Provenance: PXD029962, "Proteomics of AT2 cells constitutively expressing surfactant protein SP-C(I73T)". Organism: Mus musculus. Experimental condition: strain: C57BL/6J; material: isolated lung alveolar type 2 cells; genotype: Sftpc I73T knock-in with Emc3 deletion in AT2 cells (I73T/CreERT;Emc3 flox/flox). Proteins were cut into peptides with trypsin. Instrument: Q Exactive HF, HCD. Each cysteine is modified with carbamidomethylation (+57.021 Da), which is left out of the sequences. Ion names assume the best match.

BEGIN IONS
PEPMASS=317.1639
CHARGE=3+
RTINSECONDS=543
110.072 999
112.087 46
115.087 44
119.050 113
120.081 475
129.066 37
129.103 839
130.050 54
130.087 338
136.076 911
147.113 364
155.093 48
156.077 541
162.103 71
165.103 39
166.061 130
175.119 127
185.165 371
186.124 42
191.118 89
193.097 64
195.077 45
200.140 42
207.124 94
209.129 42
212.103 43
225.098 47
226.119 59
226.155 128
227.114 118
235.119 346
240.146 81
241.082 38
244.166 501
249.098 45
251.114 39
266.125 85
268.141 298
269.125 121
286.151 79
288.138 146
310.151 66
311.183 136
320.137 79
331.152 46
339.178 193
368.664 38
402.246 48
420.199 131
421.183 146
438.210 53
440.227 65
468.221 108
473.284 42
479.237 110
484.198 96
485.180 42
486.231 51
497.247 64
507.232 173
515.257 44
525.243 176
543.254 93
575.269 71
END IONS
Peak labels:
  147.113 y1+ +K
  244.166 y2+ +P
  286.151 b2+ +ER
  486.231 b4+ +AE
  543.254 b5+ +G
  129.103 y1-H2O+
  130.087 y1-NH3+
  226.155 y2-H2O+
  268.141 b2-H2O+
  269.125 b2-NH3+
  339.178 b3-H2O+
  468.221 b4-H2O+
  525.243 b5-H2O+
  515.257 a5+
  112.087 immonium R-NH3
  136.076 immonium Y
Matches:
* ERAEGYPK 99%
Mods: none; Elemental formula: C41H64N12O14; Monoisotopic mass: 948.4665 Da; Mass error: +3.5 ppm; Explained intensity: 42%; Backbone bonds with an ion: 5 of 7; Precursor neutral mass: 948.470 Da; Residues whose order the peaks leave open: E1-R2, A3-E4